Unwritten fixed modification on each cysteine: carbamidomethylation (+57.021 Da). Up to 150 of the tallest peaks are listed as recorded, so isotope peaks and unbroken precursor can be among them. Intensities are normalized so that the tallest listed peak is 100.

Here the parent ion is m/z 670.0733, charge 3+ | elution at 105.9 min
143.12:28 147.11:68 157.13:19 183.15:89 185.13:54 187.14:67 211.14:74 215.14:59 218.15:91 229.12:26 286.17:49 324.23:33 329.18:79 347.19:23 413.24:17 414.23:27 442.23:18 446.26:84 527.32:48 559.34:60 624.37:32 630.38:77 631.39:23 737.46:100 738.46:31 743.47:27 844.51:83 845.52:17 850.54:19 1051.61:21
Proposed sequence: LKGDIPLIGSGLTLALVEAK
Estimated confidence: 0.99
Modified residues: none
Molecular formula: C92H162N22O27
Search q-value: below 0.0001
Stretches of unproven order: L1-D4, G9-G11
Peak assignments:
mz,ion
147.11,y1
157.13,internal LA-CO
183.15,internal IP-CO
185.13,internal LA
187.14,internal LT-CO
211.14,internal IP
215.14,internal LT
218.15,y2
229.12,internal DI
286.17,internal TLA
324.23,internal IPL
329.18,y3-H2O
347.19,y3
413.24,internal ALVE
414.23,b4
446.26,y4
527.32,b5
559.34,y5
624.37,b6
630.38,y6
631.39,y6 isotope
737.46,b7
738.46,b7 isotope
743.47,y7
844.51,y8
845.52,y8 isotope
850.54,b8
1051.61,b11

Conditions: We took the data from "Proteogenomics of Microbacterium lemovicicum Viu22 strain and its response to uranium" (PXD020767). The specimen is from Microbacterium sp. LEw-1055. Proteolysis: trypsin. What were the spectra measured on? Q Exactive HF.